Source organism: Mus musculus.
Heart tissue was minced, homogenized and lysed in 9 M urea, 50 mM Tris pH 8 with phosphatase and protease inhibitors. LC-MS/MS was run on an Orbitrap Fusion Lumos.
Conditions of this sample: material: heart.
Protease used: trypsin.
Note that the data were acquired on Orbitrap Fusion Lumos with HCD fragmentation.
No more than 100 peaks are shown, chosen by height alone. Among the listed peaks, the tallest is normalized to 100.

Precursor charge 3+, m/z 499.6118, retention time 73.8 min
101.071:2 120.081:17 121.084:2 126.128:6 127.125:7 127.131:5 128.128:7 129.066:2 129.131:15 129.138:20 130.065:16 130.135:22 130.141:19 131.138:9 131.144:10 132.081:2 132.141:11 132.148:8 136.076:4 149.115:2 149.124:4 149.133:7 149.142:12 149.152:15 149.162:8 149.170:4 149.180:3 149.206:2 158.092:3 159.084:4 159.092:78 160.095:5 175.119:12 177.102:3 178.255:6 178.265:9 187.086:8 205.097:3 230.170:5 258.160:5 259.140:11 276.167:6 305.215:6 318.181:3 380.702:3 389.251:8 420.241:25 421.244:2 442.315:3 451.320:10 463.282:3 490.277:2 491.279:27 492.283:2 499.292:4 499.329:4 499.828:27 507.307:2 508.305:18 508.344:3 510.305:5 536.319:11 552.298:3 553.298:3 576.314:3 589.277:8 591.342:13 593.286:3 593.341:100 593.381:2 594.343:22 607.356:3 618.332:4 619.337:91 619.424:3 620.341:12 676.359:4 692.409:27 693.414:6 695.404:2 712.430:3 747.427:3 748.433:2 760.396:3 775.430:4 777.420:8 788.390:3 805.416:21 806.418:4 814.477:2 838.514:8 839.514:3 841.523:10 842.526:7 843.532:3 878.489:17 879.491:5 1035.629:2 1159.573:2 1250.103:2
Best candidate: (tmtpro)-DAQWVGFITR (high)
Elemental formula: C63[13C]7H106N16[15N]2O18
Monoisotopic mass: 1495.8108 Da
Mass error: +1.8 ppm
Share of listed intensity explained: 71%
Cleavages seen: 9 of 9
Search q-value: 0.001
Protein's organism: Mus musculus
Peak identities: y1 = 175.119, y2 = 276.167, y3 = 389.251, y4 = 536.319, y5 = 593.341, y6 = 692.409, y7 = 878.489, b1 = 420.241, b2 = 491.279, b3 = 619.337, b4 = 805.416, y1-NH3 = 158.092, y2-NH3 = 259.140, y5-NH3 = 576.314, b4-NH3 = 788.390, a2 = 463.282, a3 = 591.342, a4 = 777.420, internal GF-CO = 177.102, internal GF = 205.097, internal GFI = 318.181, immonium Q = 101.071, immonium F = 120.081, immonium W = 159.092, cleaved tag = 305.215, tag reporter = 126.128, tag reporter = 127.125, tag reporter = 127.131, tag reporter = 128.128, tag reporter = 129.131, tag reporter = 129.138, tag reporter = 130.135, tag reporter = 130.141, tag reporter = 131.138, tag reporter = 131.144, tag reporter = 132.141, tag reporter = 132.148, immonium F isotope = 121.084, immonium W isotope = 160.095, b1 isotope = 421.244, b2 isotope = 492.283, y5 isotope = 594.343, b3 isotope = 620.341, y6 isotope = 693.414, b4 isotope = 806.418, y7 isotope = 879.491